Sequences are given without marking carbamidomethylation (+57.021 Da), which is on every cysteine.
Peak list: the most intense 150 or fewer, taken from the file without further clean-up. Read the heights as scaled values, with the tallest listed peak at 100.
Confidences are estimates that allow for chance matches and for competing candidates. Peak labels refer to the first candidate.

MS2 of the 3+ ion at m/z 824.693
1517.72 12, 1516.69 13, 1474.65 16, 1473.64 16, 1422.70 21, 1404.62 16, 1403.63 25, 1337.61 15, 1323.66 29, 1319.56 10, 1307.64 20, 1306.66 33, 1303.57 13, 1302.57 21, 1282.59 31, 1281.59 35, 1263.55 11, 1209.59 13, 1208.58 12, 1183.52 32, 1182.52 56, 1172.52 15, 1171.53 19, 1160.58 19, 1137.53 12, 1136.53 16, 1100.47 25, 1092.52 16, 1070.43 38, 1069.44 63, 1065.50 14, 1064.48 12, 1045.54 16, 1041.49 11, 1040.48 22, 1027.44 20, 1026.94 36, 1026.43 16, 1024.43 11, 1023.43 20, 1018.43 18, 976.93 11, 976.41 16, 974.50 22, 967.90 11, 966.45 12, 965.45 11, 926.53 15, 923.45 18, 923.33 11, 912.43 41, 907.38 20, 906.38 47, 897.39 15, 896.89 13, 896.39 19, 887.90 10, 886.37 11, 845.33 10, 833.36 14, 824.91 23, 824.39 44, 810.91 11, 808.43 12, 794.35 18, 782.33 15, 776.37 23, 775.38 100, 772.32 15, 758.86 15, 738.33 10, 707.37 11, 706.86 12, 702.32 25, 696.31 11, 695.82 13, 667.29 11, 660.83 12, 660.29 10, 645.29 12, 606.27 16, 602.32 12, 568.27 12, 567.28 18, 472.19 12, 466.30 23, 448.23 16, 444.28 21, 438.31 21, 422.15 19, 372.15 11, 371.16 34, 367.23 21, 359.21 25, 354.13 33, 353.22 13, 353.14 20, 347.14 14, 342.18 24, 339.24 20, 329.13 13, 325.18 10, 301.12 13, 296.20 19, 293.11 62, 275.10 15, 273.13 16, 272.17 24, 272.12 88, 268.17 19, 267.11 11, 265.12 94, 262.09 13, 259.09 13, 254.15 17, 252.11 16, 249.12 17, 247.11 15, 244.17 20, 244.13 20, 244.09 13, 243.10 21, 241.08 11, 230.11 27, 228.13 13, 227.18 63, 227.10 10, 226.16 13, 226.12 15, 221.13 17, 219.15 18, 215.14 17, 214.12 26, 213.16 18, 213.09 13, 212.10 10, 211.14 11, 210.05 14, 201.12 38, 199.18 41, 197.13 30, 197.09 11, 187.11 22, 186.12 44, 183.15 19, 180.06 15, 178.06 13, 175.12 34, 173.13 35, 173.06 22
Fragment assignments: 175.12 -> y1, 265.12 -> a2, 275.10 -> b2-H2O, 293.11 -> b2, 422.15 -> b3, 448.23 -> y3, 702.32 -> y11^2+, 758.86 -> y12^2+, 775.38 -> y6, 912.43 -> y7, 1040.48 -> y8, 1041.49 -> y8 isotope, 1069.44 -> b9, 1171.53 -> y9, 1172.52 -> y9 isotope, 1302.57 -> y10, 1303.57 -> y10 isotope, 1403.63 -> y11, 1516.69 -> y12
Interpretation: YEEYDNAALTMMQHPTESWR - 99%
Mods: none; Chemical formula: C107H154N28O36S2; Share of listed intensity explained: 20%; Protein: Probable clathrin heavy chain 1 (chc-1, P34574); Species: Caenorhabditis elegans; Residues whose order the peaks leave open: Y1-E2, Y4-A8, P15-E17, S18-W19

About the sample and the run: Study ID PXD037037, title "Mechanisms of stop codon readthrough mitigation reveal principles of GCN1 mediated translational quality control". Species listed for the study: Caenorhabditis elegans and Homo sapiens. Enzymatic digestion was performed using trypsin. Instrument and fragmentation method: Q Exactive HF, HCD.